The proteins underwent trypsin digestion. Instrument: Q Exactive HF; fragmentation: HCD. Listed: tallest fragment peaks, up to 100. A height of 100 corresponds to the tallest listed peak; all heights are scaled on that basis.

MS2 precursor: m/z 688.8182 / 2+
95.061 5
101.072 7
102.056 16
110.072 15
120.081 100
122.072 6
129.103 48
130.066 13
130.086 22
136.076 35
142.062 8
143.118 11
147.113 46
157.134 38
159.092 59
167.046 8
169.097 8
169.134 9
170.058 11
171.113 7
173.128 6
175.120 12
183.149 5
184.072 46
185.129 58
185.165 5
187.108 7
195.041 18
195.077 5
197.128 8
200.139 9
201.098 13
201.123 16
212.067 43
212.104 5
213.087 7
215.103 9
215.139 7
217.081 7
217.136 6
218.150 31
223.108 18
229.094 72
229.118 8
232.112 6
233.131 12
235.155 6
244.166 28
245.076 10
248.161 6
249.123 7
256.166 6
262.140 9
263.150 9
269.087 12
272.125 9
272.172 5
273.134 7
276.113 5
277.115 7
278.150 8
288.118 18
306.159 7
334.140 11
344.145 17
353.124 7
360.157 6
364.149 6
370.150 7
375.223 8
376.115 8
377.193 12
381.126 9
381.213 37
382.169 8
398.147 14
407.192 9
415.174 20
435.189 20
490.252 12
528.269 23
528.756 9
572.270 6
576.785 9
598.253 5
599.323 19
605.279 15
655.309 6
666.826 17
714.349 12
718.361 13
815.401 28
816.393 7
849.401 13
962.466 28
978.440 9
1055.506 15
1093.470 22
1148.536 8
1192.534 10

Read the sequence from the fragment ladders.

For the precursor at m/z 688.8182 in charge state 2+, the neutral mass is 1375.622 Da.

y-ion series, C-terminus onward, starting at 19.018 (water plus a proton):
y1 147.113: +128.095 = K
y2 218.150: +71.037 = A
y3 381.213: +163.063 = Y
y5 599.323: +218.110 = a gap, perhaps A + F
y6 714.349: +115.026 = D
y7 815.401: +101.052 = T
y8 962.466: +147.065 = F
y9 1148.536: +186.070 = W
Delta mass, final y ion to intact peptide (MH+): 228.09 = a gap, perhaps D + L/I, or E + V, or M + P, or N + N

Beginning at a proton (1.007), read the b ions from the N-terminus:
b2 229.094: +228.087 = a gap, perhaps M + P, or N + N
b3 415.174: +186.080 = W

Sequence with mass gaps: [228.087]WFTD[218.110]YAK.

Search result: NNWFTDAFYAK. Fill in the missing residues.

228.087 Da is NN, whose residues add up to 228.086.
218.110 Da is AF, whose residues add up to 218.106.
The whole peptide comes to 1375.620 Da, against 1375.622 measured.

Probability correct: 0.99
Fragment assignments: 120.081 = imm. F, 129.103 = y1-H2O, 130.086 = y1-NH3, 136.076 = imm. Y, 147.113 = y1, 159.092 = imm. W, 200.139 = y2-H2O, 201.098 = a2, 201.123 = y2-NH3, 212.067 = b2-NH3, 218.150 = y2, 229.094 = b2, 288.118 = internal-TDA, 334.140 = internal-DAF, 364.149 = internal-FTD, 381.213 = y3, 398.147 = b3-NH3, 415.174 = b3, 435.189 = internal-FTDA, 599.323 = y5, 714.349 = y6, 815.401 = y7, 962.466 = y8, 1148.536 = y9
Probable co-eluting peptide: LAVDEMIDDLDK (2+, m/z 688.84): 185.129 = b2, 262.140 = y2, 375.223 = y3, 490.252 = y4, 528.269 = b5, 605.279 = y5, 718.361 = y6, 849.401 = y7, 1093.470 = y9